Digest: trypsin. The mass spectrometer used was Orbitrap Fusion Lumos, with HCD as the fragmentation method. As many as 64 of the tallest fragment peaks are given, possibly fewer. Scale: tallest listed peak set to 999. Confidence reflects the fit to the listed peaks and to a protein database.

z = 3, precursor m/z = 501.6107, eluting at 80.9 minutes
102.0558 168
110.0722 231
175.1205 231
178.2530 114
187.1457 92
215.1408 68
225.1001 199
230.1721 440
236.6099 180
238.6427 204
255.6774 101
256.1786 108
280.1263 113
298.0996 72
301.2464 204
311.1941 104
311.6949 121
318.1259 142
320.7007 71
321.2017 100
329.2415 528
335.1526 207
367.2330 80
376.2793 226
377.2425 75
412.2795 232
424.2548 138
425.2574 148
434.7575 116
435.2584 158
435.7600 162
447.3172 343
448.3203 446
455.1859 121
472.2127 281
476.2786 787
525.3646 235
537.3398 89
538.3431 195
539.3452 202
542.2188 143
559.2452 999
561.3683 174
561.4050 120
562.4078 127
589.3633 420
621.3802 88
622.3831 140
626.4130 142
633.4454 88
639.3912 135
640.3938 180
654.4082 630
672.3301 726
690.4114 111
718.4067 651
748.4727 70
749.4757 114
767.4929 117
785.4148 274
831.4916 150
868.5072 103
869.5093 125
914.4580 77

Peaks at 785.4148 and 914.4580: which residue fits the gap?
It works out to 129.0432, which fits glutamate (E) (residue mass 129.0426).

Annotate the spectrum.
175.1205 [y1 +R]; 335.1526 [y2 +C(+57.02)]; 472.2127 [y3 +H]; 236.6099 [y3²⁺]; 559.2452 [y4 +S]; 280.1263 [y4²⁺]; 672.3301 [y5 +L]; 785.4148 [y6 +I]; 914.4580 [y7 +E]; 329.2415 [b1 +(+229.16)-V]; 476.2786 [b2 +M(+15.99)]; 589.3633 [b3 +L]; 718.4067 [b4 +E]; 831.4916 [b5 +I]; 318.1259 [y2-NH3]; 455.1859 [y3-NH3]; 542.2188 [y4-NH3]; 412.2795 [b2-CH4SO]; 525.3646 [b3-CH4SO]; 654.4082 [b4-CH4SO]; 767.4929 [b5-CH4SO]; 301.2464 [a1]; 561.3683 [a3]; 690.4114 [a4]; 225.1001 [int(SH)]; 298.0996 [int(HC(+57.02))]; 102.0558 [immonium E]; 110.0722 [immonium H]; 230.1721 [intact tag]

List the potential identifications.
(+229.16)-VM(+15.99)LEILSHC(+57.02)R
Confidence: 99%

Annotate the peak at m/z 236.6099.
m/z: 236.6099 | Ion: y3²⁺ | Description: the last 3 residues (HCR), charge 2+